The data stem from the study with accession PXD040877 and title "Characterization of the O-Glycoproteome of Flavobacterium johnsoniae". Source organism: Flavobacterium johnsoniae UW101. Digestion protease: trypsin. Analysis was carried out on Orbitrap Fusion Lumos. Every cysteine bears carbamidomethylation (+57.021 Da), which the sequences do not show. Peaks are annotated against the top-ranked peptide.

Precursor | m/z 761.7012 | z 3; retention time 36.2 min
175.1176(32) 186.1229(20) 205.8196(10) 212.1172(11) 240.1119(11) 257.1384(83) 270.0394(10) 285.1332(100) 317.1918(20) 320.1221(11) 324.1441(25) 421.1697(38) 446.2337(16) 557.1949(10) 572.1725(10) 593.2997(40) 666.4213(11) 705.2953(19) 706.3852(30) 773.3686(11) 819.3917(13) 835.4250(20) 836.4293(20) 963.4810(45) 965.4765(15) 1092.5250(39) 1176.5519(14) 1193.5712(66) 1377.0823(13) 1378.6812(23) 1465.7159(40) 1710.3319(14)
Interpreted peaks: y1 +R 175.1176, y3 +AA 317.1918, y4 +E 446.2337, y5 +F 593.2997, y6 +L 706.3852, y7 +E 835.4250, y8 +Q 963.4810, y9 +E 1092.5250, y10 +T 1193.5712, y12 +GK 1378.6812, y13 +S 1465.7159, b2 +HF 285.1332, b6 705.2953, y10-NH3 1176.5519, a2 257.1384, int(GK) 186.1229, int(GFD) 320.1221, int(TGFD) 421.1697, y7 13C 836.4293
Potential peptides:
1) HFTGFDISGKTEQELFEAAR [high]
Chemical formula: C102H151N27O33; Calculated mass: 2282.0968 Da; Precursor mass error: -6.6 ppm; Cleavages seen: 13 of 19; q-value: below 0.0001; Organism: Flavobacterium johnsoniae; Observed mass: 2282.082 Da; Order not fixed by the main ion series: H1-F2, T3-D6, G9-K10